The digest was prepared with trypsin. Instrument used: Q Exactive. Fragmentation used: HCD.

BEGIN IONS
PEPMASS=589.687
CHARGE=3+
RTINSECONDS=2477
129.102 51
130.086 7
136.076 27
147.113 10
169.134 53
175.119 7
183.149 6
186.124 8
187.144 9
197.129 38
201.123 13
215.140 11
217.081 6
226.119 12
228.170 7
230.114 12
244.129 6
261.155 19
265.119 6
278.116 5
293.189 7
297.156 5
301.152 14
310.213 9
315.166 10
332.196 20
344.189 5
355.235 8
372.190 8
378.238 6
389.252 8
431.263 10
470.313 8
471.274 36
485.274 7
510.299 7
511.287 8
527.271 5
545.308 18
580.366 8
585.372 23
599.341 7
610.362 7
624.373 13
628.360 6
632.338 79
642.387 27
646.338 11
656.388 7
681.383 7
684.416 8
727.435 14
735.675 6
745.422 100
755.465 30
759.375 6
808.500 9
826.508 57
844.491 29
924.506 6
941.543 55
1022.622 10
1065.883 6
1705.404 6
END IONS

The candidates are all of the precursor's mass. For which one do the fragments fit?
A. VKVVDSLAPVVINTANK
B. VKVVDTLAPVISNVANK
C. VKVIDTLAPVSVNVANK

Answer: B, VKVVDTLAPVISNVANK. How many b and y ions match? 5 for A, 16 for B and 7 for C.

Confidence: 99%
Fragment assignments: y1-H2O at 129.10, y1-NH3 at 130.09, y1 at 147.11, internal PV-CO at 169.13, internal TL-CO at 187.14, internal PV at 197.13, internal IS at 201.12, internal TL at 215.14, internal DT at 217.08, b2 at 228.17, y2-NH3 at 244.13, y2 at 261.16, internal SNV at 301.15, b3-NH3 at 310.21, y3-NH3 at 315.17, y3 at 332.20, internal SNVA at 372.19, b7(2+) at 378.24, y4 at 431.26, y9(2+) at 471.27, internal PVISN at 511.29, y5 at 545.31, b6-H2O at 624.37, y6 at 632.34, b6 at 642.39, y7 at 745.42, b7 at 755.47, b8-H2O at 808.50, b8 at 826.51, y8 at 844.49, y9-NH3 at 924.51, y9 at 941.54, b10 at 1022.62